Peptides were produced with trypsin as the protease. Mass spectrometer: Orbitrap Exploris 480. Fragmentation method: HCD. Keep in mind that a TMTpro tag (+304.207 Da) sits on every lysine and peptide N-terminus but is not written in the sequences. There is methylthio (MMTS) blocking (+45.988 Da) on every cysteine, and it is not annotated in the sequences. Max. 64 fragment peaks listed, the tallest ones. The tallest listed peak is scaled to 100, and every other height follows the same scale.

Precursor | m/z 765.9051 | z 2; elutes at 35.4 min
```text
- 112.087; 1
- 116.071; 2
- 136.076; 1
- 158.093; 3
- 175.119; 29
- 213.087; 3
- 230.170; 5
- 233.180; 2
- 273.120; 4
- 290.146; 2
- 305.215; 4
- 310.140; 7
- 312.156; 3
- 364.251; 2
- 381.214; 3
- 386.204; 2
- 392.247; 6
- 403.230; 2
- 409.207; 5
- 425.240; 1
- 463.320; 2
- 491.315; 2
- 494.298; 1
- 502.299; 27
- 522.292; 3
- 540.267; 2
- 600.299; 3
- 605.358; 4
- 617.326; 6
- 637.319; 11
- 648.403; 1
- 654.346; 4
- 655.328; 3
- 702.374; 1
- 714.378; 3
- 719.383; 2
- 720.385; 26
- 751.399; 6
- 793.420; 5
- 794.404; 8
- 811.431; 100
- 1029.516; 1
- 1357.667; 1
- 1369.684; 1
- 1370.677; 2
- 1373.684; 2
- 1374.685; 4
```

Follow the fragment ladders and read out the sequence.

The precursor m/z of 765.9051 at charge 2+ translates to a neutral mass of 1529.796 Da.

In the y series, reading runs from the C-terminus and begins at water plus a proton (19.018):
y1 175.119: +156.101 = R
y2 290.146: +115.027 = D
y3 403.230: +113.084 = L/I
y4 502.299: +99.069 = V
y5 617.326: +115.027 = D
y6 714.378: +97.052 = P
y7 811.431: +97.053 = P
Beyond the last y ion, up to the whole peptide (MH+): 719.37 = an unread stretch

The b ions, taken from the N-terminus, build up from a proton (1.007):
b1 392.247: +391.240 = S with the terminal +304.21
b2 491.315: +99.068 = V
b3 605.358: +114.043 = N
b4 720.385: +115.027 = D
b? 1029.516: +309.131 = an unread stretch

SVNDPPDVLDR matches; calculated mass 1529.801 Da. Telling L from I takes more than these masses.

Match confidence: 0.99
Peak identities: 811.431 [y7] | 175.119 [y1] | 502.299 [y4] | 720.385 [b4] | 637.319 [internal PPDVLD] | 794.404 [y7-NH3] | 310.140 [internal DPP] | 392.247 [b1] | 617.326 [y5] | 793.420 [y7-H2O] | 409.207 [internal PPDV] | 273.120 [y2-NH3] | 605.358 [b3] | 305.215 [tag ion] | 312.156 [internal PDV] | 714.378 [y6] | 522.292 [internal PPDVL] | 213.087 [internal DP] | 600.299 [y5-NH3] | 158.093 [y1-NH3] | 491.315 [b2] | 290.146 [y2] | 403.230 [y3] | 540.267 [internal PDVLD] | 364.251 [a1] | 386.204 [y3-NH3] | 463.320 [a2] | 112.087 [immonium R-NH3] | 1029.516 [b7] | 425.240 [internal PDVL] | 702.374 [b4-H2O]